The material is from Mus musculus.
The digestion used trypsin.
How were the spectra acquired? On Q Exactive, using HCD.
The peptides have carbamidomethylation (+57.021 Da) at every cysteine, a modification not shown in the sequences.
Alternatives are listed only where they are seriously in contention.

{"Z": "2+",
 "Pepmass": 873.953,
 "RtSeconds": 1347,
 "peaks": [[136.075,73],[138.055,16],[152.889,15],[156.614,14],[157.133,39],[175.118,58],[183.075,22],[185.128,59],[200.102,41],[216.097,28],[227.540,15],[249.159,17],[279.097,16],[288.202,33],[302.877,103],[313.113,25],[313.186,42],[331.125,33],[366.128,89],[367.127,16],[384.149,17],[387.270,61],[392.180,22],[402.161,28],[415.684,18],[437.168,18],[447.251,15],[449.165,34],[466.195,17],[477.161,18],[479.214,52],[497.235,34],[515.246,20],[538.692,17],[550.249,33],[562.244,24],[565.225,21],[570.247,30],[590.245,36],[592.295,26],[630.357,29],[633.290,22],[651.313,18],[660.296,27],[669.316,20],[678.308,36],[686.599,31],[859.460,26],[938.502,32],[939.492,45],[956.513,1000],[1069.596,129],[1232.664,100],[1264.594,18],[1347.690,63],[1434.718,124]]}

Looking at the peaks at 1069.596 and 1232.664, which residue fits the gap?
Gap: 163.068 | Match: tyrosine (Y) | Residue mass: 163.063

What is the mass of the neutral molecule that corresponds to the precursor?
Mass (neutral) 1745.891 Da, computed as (m/z − 1.00728) × 2.

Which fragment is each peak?
imm(Y)	136.075
a(2)	157.133
y(1)	175.118
b(2)	185.128
int AQ	200.102
int QS	216.097
int DY	279.097
y(2)	288.202
int QSD-H2O	313.113
b(3)	313.186
int QSD	331.125
int SDY	366.128
y(3)	387.270
int DYI	392.180
int AQSD	402.161
int SDYI	479.214
b(5)-H2O	497.235
b(5)	515.246
int PTQQD	570.247
y(5)	630.357
b(6)-H2O	660.296
int PTQQDV	669.316
b(6)	678.308
y(7)	859.460
y(8)-H2O	938.502
y(8)-NH3	939.492
y(8)	956.513
y(9)	1069.596
y(10)	1232.664
y(11)	1347.690
y(12)	1434.718

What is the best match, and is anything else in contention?
IAQSDYIPTQQDVLR (confidence 99%)

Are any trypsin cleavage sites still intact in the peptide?
Missed sites: 0.